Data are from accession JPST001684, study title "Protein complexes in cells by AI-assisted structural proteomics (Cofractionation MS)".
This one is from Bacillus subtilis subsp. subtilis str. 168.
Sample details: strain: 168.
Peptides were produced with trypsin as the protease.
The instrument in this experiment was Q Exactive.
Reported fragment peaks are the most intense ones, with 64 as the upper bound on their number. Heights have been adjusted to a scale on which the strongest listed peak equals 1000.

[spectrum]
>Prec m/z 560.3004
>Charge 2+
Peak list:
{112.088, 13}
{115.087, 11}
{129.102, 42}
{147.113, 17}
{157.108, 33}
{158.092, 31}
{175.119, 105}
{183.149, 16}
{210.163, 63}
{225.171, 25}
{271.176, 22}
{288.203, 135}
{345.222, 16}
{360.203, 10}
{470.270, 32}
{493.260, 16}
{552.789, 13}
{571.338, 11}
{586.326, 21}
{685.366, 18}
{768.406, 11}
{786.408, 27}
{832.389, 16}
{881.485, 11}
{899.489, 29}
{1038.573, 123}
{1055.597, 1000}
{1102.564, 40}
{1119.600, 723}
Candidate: RIAEGASM[Oxidation]LR (90%)
Mods: oxidation on M8 | Formula: C45H82N16O15S | Precursor error: -0.3 ppm | Matched intensity: 45% | Backbone bonds with an ion: 4 of 9 | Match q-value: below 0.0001 | Protein match: Pyridoxal 5'-phosphate synthase subunit PdxS (pdxS, P37527) | Protein positions: 138-147 | Measured neutral mass: 1118.586 Da | Order not fixed by the main ion series: R1-E4, G5-S7
Explained peaks:
112.09  imm. R-NH3
157.11  y1-H2O+
158.09  y1-NH3+
175.12  y1+
271.18  y2-NH3+
288.20  y2+
470.27  b4+
685.37  b7+
786.41  y8-CH4SO+
832.39  b8+
881.49  b9-CH4SO+
899.49  y9-CH4SO+
1119.60  parent+